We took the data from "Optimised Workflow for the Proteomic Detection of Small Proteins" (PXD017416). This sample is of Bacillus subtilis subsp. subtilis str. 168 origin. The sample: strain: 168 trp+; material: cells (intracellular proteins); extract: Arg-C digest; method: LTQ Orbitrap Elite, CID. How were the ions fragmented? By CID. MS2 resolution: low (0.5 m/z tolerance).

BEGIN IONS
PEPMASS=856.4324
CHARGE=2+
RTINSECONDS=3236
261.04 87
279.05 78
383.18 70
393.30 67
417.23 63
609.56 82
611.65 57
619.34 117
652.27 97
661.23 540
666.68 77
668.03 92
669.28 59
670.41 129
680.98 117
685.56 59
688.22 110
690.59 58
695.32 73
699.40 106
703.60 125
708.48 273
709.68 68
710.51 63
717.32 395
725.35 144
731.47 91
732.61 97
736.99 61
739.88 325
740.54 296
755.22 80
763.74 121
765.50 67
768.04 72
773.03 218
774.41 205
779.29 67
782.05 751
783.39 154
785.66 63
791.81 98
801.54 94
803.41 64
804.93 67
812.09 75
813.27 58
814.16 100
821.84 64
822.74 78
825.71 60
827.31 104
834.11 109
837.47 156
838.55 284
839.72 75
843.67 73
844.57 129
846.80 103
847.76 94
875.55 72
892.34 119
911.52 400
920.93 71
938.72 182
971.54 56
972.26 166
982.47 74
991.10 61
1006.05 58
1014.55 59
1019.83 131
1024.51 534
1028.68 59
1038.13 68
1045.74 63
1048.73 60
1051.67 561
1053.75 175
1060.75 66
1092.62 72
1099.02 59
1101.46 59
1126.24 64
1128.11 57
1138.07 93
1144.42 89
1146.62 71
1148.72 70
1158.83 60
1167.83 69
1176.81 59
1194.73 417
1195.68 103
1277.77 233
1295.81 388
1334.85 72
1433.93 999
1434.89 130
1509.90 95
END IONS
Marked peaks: 279.05 = y2+, 661.23 = y6+, 668.03 = b13++, 670.41 = b7-H2O+, 688.22 = b7+, 717.32 = b14++, 774.41 = y7+, 782.05 = b15++, 783.39 = b8-H2O+, 801.54 = b8+, 911.52 = y8+, 938.72 = b9+, 1024.51 = y9+, 1051.67 = b10+, 1148.72 = b11+, 1176.81 = y11-H2O+, 1194.73 = y11+, 1195.68 = y11+ isotope, 1277.77 = b12+, 1295.81 = y12+, 1334.85 = b13+, 1433.93 = b14+, 1434.89 = b14+ isotope, 1509.90 = y14+
Peptide candidates:
1. TTDVTGIIHLPEGVEM (99%)
Formula: C74H122N18O26S
Theoretical neutral mass: 1710.8498 Da
Mass error: +0.2 ppm
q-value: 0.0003
Protein: Elongation factor Tu (tuf, P33166)
Protein positions: 337-352
Protein's organism: Bacillus subtilis
Observed mass: 1710.850 Da
Specificity: one end was not made by the enzyme